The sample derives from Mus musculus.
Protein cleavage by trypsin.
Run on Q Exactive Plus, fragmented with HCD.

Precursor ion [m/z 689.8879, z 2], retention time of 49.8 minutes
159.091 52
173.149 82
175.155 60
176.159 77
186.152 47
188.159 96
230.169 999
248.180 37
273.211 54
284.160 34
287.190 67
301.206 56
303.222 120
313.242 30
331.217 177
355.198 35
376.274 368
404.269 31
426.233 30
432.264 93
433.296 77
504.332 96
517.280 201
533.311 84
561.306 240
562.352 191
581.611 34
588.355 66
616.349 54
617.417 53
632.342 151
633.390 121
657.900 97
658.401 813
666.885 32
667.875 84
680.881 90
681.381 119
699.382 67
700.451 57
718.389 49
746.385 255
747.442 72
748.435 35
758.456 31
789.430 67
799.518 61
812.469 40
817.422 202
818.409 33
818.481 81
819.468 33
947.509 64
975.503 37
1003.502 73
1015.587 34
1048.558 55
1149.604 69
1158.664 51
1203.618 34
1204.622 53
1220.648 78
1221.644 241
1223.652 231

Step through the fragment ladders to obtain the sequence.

Precursor neutral mass is 1377.761 Da (m/z 689.8879, charge state 2+).

y series from the C-terminal end, starting value H2O + H+ (19.018):
y1 376.274: +357.256 = K(+229.16)
y2 562.352: +186.078 = W
y3 633.390: +71.038 = A
y? 947.509: +314.119 = a gap, perhaps Q + W
y? 1048.558: +101.049 = T
How far from the last y ion to MH+? 330.21 = T with the terminal +229.16

b ladder (N-terminus first), start = proton (1.007):
b1 331.217: +330.210 = T with the terminal +229.16
b2 432.264: +101.047 = T
b3 561.306: +129.042 = E
b4 632.342: +71.036 = A
b5 746.385: +114.043 = N
b6 817.422: +71.037 = A
b7 1003.502: +186.080 = W
Step from the final b ion to the whole peptide (MH+ - H2O): 357.26 = K(+229.16)

The matched peptide reads [TMT6plex]-TTEANAWK[TMT6plex] and has a calculated mass of 1377.766 Da.

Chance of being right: 99%
Peaks accounted for: 376.274 = y1, 562.352 = y2, 633.390 = y3, 947.509 = y6, 1048.558 = y7, 331.217 = b1, 432.264 = b2, 561.306 = b3, 632.342 = b4, 746.385 = b5, 817.422 = b6, 1003.502 = b7, 303.222 = a1, 404.269 = a2, 533.311 = a3, 718.389 = a5, 789.430 = a6, 975.503 = a7, 680.881 = prec-18^2, 681.381 = prec-17^2, 159.091 = W immonium, 230.169 = intact tag